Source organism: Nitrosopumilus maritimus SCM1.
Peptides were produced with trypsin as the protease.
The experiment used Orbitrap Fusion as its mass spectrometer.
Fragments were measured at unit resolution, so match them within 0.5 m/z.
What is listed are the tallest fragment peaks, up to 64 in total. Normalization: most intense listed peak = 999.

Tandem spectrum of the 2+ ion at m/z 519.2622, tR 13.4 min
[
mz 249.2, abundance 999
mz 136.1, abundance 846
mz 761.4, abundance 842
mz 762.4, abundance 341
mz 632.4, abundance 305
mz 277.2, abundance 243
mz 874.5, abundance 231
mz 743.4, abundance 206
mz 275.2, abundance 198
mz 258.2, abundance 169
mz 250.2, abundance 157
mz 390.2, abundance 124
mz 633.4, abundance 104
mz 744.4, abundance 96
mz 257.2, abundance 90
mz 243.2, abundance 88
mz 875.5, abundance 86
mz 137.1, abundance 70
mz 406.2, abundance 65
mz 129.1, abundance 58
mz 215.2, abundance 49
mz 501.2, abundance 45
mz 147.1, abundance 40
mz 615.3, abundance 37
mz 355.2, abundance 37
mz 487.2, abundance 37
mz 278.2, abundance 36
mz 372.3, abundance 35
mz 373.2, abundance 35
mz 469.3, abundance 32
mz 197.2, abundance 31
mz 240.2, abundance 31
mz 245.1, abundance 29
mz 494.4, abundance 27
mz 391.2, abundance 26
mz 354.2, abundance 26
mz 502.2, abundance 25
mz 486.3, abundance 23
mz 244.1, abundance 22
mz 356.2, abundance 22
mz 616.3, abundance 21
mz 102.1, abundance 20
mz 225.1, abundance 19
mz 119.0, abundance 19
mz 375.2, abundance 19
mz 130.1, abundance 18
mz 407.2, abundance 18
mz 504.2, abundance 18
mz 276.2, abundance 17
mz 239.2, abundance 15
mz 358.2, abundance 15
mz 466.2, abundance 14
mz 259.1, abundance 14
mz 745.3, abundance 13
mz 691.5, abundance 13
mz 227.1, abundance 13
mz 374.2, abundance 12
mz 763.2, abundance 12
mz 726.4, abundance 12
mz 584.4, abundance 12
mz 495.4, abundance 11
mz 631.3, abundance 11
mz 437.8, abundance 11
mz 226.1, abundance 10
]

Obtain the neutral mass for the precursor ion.
1036.510 Da, the result of (m/z minus 1.00728) times 2.

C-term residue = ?
Lysine (K)

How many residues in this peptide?
8 amino acid residues.

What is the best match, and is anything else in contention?
YLELEDQK - high

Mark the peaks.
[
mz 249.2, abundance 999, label a2
mz 136.1, abundance 846, label ?
mz 761.4, abundance 842, label y6
mz 762.4, abundance 341, label y6 M+1
mz 632.4, abundance 305, label y5
mz 277.2, abundance 243, label b2
mz 874.5, abundance 231, label y7
mz 743.4, abundance 206, label y6-H2O
mz 275.2, abundance 198, label y2
mz 258.2, abundance 169, label y2-NH3
mz 250.2, abundance 157, label ?
mz 390.2, abundance 124, label y3
mz 633.4, abundance 104, label y5 M+1
mz 744.4, abundance 96, label ?
mz 257.2, abundance 90, label y2-H2O
mz 243.2, abundance 88, label ?
mz 875.5, abundance 86, label y7 M+1
mz 137.1, abundance 70, label ?
mz 406.2, abundance 65, label b3
mz 129.1, abundance 58, label y1-H2O
mz 215.2, abundance 49, label ?
mz 501.2, abundance 45, label ?
mz 147.1, abundance 40, label y1
mz 615.3, abundance 37, label y5-NH3
mz 355.2, abundance 37, label ?
mz 487.2, abundance 37, label ?
mz 278.2, abundance 36, label ?
mz 372.3, abundance 35, label ?
mz 373.2, abundance 35, label ?
mz 469.3, abundance 32, label ?
mz 197.2, abundance 31, label ?
mz 240.2, abundance 31, label ?
mz 245.1, abundance 29, label ?
mz 494.4, abundance 27, label ?
mz 391.2, abundance 26, label y3 M+1
mz 354.2, abundance 26, label ?
mz 502.2, abundance 25, label ?
mz 486.3, abundance 23, label ?
mz 244.1, abundance 22, label ?
mz 356.2, abundance 22, label ?
mz 616.3, abundance 21, label ?
mz 102.1, abundance 20, label ?
mz 225.1, abundance 19, label ?
mz 119.0, abundance 19, label ?
mz 375.2, abundance 19, label ?
mz 130.1, abundance 18, label ?
mz 407.2, abundance 18, label b3 M+1
mz 504.2, abundance 18, label ?
mz 276.2, abundance 17, label ?
mz 239.2, abundance 15, label ?
mz 358.2, abundance 15, label ?
mz 466.2, abundance 14, label ?
mz 259.1, abundance 14, label ?
mz 745.3, abundance 13, label ?
mz 691.5, abundance 13, label ?
mz 227.1, abundance 13, label ?
mz 374.2, abundance 12, label ?
mz 763.2, abundance 12, label ?
mz 726.4, abundance 12, label ?
mz 584.4, abundance 12, label ?
mz 495.4, abundance 11, label ?
mz 631.3, abundance 11, label ?
mz 437.8, abundance 11, label ?
mz 226.1, abundance 10, label ?
]

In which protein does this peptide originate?
Phosphonate ABC transporter, periplasmic phosphonate-binding protein (Nmar_0875, A9A1D6), residues 266 to 273.

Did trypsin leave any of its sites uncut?
None present.